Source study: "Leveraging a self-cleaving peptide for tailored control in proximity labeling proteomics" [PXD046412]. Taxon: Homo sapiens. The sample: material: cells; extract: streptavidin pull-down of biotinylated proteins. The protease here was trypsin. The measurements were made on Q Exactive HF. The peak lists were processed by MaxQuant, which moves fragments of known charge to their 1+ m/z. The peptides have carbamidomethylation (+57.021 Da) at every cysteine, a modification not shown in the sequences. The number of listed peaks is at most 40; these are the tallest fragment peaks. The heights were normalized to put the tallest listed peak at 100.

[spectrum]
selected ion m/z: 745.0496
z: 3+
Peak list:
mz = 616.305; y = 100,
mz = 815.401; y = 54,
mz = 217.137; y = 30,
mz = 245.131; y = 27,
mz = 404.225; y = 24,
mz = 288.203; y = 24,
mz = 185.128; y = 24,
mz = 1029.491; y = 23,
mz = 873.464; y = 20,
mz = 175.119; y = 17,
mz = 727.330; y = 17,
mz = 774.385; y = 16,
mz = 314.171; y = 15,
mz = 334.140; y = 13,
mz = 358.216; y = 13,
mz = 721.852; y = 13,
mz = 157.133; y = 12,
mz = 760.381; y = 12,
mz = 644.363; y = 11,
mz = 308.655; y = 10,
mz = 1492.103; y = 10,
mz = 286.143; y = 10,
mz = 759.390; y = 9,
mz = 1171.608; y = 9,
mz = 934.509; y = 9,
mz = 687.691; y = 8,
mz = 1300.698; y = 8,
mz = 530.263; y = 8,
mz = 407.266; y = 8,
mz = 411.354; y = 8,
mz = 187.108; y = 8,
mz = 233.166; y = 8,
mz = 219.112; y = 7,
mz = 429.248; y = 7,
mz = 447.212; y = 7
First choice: MLIAMVDVIFADVAQPDQTR
Est. probability: 99%
Precursor error: -0.6 ppm
Explained intensity: 72%
Protein: rRNA 2'-O-methyltransferase fibrillarin (FBL, P22087)
Location: 225-244
Neutral mass: 2232.127 Da
Stretches of unproven order: M1-L2, M5-D7, I9-A11, D12-V13, A14-Q15, P16-D17, Q18-T19
Ions assigned: 157.133: IA-CO internal, 175.119: y(1), 185.128: IA internal, 217.137: a(2), 219.112: FA internal, 245.131: b(2), 308.655: y(5)++, 314.171: VDV internal, 334.140: FAD internal, 358.216: b(3), 404.225: y(3), 429.248: b(4), 616.305: y(5), 727.330: y(6)-NH3, 774.385: b(7), 815.401: y(7), 873.464: b(8), 1029.491: y(9)